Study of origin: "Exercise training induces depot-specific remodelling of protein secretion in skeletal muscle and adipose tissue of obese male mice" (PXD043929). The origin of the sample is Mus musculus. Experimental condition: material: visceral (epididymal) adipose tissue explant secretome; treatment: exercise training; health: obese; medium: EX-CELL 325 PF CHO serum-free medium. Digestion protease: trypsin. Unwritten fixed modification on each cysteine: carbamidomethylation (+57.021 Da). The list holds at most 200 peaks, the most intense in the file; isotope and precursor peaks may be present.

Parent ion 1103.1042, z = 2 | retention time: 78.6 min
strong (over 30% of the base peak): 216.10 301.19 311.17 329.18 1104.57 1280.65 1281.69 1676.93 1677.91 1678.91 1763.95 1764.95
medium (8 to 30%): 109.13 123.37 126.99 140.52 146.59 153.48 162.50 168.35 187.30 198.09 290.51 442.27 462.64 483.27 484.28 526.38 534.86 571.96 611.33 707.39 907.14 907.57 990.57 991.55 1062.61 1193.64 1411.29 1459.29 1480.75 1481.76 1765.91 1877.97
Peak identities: y9+ = 991.55, y10+ = 1062.61, y11+ = 1193.64, y12+ = 1280.65, y16+ = 1676.93, y17+ = 1763.95, b2+ = 216.10, b3+ = 329.18, b4+ = 442.27, b2-H2O+ = 198.09, b3-H2O+ = 311.17, a3+ = 301.19, internal PVSIS = 484.28, y17+ isotope = 1764.95
Candidates, best first:
- NTLISPVSISMALAMLSLSTR (0.90)
Elemental formula: C95H169N25O30S2; Theoretical neutral mass: 2204.1909 Da; Bond coverage: 8 of 20; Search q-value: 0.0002; Protein match: Corticosteroid-binding globulin (Serpina6, Q06770); Organism: Mus musculus; Precursor neutral mass: 2204.194 Da; Order not fixed by the main ion series: N1-T2, P6-I9, L13-R21